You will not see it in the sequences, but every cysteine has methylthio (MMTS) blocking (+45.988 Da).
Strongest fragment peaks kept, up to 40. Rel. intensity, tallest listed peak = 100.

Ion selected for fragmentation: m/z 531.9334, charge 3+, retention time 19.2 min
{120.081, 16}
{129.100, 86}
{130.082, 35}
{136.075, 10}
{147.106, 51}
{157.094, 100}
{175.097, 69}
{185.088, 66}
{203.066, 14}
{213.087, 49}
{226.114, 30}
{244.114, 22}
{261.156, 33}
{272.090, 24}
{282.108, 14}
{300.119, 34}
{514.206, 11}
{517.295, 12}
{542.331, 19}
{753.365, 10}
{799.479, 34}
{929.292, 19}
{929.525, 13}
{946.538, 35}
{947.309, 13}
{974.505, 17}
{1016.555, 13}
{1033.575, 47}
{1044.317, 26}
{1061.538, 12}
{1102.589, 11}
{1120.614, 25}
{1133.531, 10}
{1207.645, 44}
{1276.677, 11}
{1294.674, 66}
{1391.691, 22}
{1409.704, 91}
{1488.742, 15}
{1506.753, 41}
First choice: SPDSSSSFTRPALNK
Chance of being right: 99%
Molecular formula: C67H108N20O25; Monoisotopic mass: 1592.7794 Da; Explained intensity: 52%; Bonds covered: 10 of 14; Neutral mass: 1592.778 Da
Assigned peaks: imm(F) 120.08, int. DS 203.07, int. PD 213.09, y2 261.16, b3-H2O 282.11, b3 300.12, y9++ 517.30, y5 542.33, y7 799.48, y8-NH3 929.53, y8 946.54, y9-NH3 1016.56, y9 1033.58, y10-H2O 1102.59, y10 1120.61, y11 1207.65, y12-H2O 1276.68, y12 1294.67, y13-H2O 1391.69, y13 1409.70, y14-H2O 1488.74, y14 1506.75

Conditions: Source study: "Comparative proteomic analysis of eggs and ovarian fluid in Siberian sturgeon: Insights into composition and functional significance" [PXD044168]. The sample was sourced from Acipenser baerii. Proteins were digested with trypsin. Data were collected on Orbitrap Exploris 480.